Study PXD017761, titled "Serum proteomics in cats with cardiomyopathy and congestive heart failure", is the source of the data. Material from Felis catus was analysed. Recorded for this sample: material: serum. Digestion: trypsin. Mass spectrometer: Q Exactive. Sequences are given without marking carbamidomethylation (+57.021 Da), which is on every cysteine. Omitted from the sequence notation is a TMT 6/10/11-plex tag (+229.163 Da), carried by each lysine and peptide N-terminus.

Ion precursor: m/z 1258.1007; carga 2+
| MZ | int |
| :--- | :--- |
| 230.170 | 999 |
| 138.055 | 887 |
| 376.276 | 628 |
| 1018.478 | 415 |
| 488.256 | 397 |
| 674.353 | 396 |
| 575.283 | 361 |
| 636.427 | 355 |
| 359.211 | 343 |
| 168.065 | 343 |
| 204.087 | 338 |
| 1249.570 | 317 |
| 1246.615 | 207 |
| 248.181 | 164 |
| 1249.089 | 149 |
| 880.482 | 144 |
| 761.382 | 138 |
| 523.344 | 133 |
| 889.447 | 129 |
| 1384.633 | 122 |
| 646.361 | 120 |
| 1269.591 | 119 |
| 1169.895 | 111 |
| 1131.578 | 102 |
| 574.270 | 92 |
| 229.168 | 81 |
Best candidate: EESVSQEIDCNDEDLFK, 99%
Formula: C100[13C]8H169N23[15N]2O41S | Theoretical neutral mass: 2514.1838 Da | Intensity explained: 73% | Bond coverage: 13 of 16 | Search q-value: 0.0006 | From protein: Cystatin kininogen-type domain-containing protein (KNG1, A0ABI7ZEX4) | Position in protein: 19-35 | Taxon: Felis catus
Assignments: 230.170 (intact tag); 359.211 (b1); 376.276 (y1); 488.256 (b2); 523.344 (y2); 575.283 (b3); 636.427 (y3); 646.361 (a4); 674.353 (b4); 761.382 (b5); 880.482 (y5); 889.447 (b6); 1018.478 (b7); 1131.578 (b8); 1246.615 (b9); 1249.089 (p-H2O 2+); 1249.570 (p-NH3 2+); 1269.591 (y8); 1384.633 (y9)